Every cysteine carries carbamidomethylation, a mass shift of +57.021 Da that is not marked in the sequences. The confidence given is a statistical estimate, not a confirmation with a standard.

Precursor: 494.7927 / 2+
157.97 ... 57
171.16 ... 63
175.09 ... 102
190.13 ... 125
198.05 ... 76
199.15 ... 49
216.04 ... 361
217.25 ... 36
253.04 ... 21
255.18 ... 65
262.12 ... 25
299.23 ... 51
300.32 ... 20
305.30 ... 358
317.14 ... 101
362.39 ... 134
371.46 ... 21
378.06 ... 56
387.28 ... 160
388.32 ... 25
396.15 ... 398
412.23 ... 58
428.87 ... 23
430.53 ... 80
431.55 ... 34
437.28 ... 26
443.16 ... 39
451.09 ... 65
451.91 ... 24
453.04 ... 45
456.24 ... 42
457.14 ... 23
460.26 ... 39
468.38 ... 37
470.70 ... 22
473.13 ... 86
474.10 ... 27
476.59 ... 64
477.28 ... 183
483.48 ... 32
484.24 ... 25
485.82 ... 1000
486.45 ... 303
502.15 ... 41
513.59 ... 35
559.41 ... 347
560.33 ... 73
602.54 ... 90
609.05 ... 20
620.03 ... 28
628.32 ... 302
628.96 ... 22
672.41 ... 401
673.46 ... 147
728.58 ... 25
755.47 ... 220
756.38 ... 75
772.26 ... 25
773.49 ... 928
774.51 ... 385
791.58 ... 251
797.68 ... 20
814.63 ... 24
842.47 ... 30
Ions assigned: 602.54 [y6], 396.15 [y8^2 +TS], 387.28 [b3 +[Acetyl]-RTS], 628.32 [b6 +GLA], 842.47 [b8 +TL], 171.16 [a1], 485.82 [parent-H2O^2], 388.32 [b3 13C]
Rank 1: [Acetyl]-RTSGLATLK [0.35] or TLTLSQIGR [0.10]
More than one peptide fits the precursor and some of the fragments.
Observed mass: 987.571 Da

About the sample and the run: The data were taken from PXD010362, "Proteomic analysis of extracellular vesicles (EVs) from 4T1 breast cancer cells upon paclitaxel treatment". The biological source of the sample is Mus musculus. Sample conditions: strain: 4T1; material: extracellular vesicles; treatment: paclitaxel; time: 72 h; medium: EV-depleted medium with 5% FBS. The experiment used LTQ Orbitrap Elite as its mass spectrometer. MS2 resolution: low (0.5 m/z tolerance).